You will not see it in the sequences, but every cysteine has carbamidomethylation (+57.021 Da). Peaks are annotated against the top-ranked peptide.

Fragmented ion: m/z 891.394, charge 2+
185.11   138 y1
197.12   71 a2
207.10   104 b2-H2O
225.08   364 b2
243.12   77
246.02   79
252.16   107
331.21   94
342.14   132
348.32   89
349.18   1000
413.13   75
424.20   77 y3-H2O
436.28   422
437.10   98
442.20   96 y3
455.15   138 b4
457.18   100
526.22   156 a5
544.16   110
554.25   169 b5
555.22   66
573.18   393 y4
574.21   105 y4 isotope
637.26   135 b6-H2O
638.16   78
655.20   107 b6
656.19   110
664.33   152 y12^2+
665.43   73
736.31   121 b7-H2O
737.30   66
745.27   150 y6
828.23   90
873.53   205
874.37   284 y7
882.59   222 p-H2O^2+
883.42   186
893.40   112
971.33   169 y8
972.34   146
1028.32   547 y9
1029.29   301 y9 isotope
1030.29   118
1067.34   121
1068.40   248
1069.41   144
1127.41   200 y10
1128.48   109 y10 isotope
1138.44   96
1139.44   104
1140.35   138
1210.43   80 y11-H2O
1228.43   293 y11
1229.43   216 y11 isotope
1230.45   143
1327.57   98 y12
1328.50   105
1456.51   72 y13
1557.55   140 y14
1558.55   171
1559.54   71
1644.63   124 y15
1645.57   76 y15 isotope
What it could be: {"HSTEVTVGPEGDMPCR(+10)": "99%"}
PTMs: a heavy SILAC label on R16 | Formula: C65[13C]6H114N18[15N]4O27S2 | Monoisotopic mass: 1780.7748 Da

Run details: The specimen is from Homo sapiens. Analysis was carried out on Orbitrap Fusion. Fragments were measured at unit resolution, so match them within 0.5 m/z.